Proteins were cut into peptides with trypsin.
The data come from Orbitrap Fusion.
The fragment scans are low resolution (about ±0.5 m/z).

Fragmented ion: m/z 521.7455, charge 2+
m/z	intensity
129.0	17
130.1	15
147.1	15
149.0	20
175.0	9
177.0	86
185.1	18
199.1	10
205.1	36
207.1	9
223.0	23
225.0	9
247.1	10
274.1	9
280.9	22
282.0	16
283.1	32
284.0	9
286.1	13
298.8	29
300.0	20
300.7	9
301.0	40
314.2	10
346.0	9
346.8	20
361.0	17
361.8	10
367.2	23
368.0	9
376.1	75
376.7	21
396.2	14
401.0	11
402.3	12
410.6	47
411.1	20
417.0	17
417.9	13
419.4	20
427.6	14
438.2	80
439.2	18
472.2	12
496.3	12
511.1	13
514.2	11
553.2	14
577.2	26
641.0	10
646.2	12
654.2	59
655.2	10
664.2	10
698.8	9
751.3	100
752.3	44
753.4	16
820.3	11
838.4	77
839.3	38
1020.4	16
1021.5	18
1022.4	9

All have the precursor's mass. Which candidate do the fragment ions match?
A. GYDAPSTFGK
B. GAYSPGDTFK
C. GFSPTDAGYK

Chosen: C (GFSPTDAGYK).

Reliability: confident
Annotation:
m/z 147.1: y1+
m/z 367.2: y3+
m/z 438.2: y4+
m/z 553.2: y5+
m/z 654.2: y6+
m/z 751.3: y7+
m/z 376.1: y7++
m/z 838.4: y8+
m/z 205.1: b2+
m/z 129.0: y1-H2O+
m/z 274.1: b3-H2O+
m/z 472.2: b5-H2O+
m/z 177.0: a2+
m/z 577.2: a6+
m/z 439.2: y4+ iso1
m/z 655.2: y6+ iso1
m/z 752.3: y7+ iso1
m/z 839.3: y8+ iso1